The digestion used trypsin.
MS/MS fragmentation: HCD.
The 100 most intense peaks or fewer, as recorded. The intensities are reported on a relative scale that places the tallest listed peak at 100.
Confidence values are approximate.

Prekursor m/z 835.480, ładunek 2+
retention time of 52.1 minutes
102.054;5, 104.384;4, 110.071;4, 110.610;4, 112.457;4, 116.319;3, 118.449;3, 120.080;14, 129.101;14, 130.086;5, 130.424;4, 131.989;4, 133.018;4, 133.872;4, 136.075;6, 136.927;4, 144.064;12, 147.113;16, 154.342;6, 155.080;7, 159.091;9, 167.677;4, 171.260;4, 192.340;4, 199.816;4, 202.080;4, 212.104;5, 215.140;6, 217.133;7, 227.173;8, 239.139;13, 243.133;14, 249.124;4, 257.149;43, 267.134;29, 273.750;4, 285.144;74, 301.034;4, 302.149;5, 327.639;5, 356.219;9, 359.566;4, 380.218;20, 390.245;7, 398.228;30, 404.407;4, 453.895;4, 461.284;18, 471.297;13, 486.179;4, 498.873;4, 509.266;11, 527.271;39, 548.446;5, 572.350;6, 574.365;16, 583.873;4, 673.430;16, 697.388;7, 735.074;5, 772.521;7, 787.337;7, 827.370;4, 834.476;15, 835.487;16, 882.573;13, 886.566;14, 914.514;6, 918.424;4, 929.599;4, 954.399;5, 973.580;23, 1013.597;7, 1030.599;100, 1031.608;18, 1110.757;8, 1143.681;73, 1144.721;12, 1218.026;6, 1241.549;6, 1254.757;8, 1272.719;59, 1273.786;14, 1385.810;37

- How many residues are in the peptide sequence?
  It contains 15 residues.

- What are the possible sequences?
  * [Acetyl]-ELLELGSNVVIASRK (very strong)

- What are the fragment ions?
  102.054 (imm. E) | 129.101 (y_1-H2O) | 130.086 (y_1-NH3) | 144.064 (a_1) | 147.113 (y_1) | 215.140 (int. LE-CO) | 227.173 (int. LL) | 243.133 (int. LE) | 257.149 (a_2) | 267.134 (b_2-H2O) | 285.144 (b_2) | 356.219 (int. LLE) | 380.218 (b_3-H2O) | 390.245 (y_3) | 398.228 (b_3) | 461.284 (y_4) | 527.271 (b_4) | 572.350 (y_11 2+) | 574.365 (y_5) | 673.430 (y_6) | 973.580 (y_9) | 1030.599 (y_10) | 1031.608 (y_10 isotope) | 1143.681 (y_11) | 1272.719 (y_12) | 1385.810 (y_13)

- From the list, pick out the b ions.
  b2, b3 and b4.

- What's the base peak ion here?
  m/z 1030.599: y_10, the last 10 residues (GSNVVIASRK), charge 1+.

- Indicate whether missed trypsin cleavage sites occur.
  Yes; the enzyme missed 1, after R14.

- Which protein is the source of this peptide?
  Peroxisomal trans-2-enoyl-CoA reductase (PECR, Q9BY49), residues 37 to 51.